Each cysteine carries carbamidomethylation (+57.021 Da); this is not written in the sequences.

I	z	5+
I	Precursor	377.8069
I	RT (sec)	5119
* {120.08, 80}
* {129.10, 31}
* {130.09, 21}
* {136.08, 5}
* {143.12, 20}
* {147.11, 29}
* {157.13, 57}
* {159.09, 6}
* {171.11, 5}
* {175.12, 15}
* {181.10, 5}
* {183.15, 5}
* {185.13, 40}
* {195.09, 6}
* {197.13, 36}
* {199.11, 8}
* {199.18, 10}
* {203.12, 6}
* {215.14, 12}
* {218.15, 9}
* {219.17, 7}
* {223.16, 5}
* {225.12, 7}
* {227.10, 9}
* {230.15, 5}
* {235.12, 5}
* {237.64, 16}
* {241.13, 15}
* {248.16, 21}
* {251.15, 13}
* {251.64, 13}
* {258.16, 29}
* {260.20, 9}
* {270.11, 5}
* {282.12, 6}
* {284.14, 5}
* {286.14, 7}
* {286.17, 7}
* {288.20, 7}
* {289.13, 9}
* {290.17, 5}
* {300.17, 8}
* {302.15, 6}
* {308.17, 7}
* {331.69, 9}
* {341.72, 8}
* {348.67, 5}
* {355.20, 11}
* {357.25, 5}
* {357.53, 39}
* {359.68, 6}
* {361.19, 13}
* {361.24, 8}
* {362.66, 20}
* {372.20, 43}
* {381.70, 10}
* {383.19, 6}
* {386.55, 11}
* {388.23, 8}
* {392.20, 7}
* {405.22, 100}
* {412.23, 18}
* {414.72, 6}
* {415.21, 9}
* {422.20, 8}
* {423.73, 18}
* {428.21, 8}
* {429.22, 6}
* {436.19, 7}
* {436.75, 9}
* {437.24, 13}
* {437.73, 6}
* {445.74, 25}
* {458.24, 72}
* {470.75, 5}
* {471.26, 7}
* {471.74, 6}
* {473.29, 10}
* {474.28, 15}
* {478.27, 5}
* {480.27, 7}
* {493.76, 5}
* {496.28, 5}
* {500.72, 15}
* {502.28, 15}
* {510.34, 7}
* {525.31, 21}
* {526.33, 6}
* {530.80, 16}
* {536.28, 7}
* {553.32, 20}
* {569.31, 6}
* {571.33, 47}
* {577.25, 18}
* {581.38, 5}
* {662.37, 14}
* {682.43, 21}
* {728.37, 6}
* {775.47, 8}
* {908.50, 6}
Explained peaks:
147.11 → y_1
218.15 → y_2
412.23 → y_4
525.31 → y_5
662.37 → y_6
331.69 → y_6++
775.47 → y_7
388.23 → y_7++
473.29 → y_9++
530.80 → y_10++
386.55 → y_11+++
258.16 → b_2
405.22 → b_3
203.12 → b_3++
502.28 → b_4
251.64 → b_4++
300.17 → b_5++
728.37 → b_6
129.10 → y_1-H2O
130.09 → y_1-NH3
241.13 → b_2-NH3
474.28 → a_4
270.11 → int PN[Deamidated]G
286.14 → int N[Deamidated]GI
308.17 → int HIG
383.19 → int PN[Deamidated]GI
496.28 → int PN[Deamidated]GIL
120.08 → imm(F)
Potential peptides:
1. TRFPPEPN[Deamidated]GILHIGHAK (0.99)
Modified residues: deamidation on N8
Formula: C86H133N25O23
Calculated monoisotopic mass: 1884.0006 Da
Intensity explained: 36%
Protein match: Glutamine--tRNA ligase (QARS1, P47897)
Protein positions: 266-282
Organism: Homo sapiens
Measured neutral mass: 1883.998 Da

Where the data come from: Material from Homo sapiens was analysed. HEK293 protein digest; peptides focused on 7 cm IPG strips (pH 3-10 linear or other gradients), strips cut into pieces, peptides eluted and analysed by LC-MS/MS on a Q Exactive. Experimental condition: run type: fraction series; strain: HEK293; material: cells; dose: 250 µg peptide; fraction: 06. The digest was prepared with trypsin. Acquired with HCD fragmentation.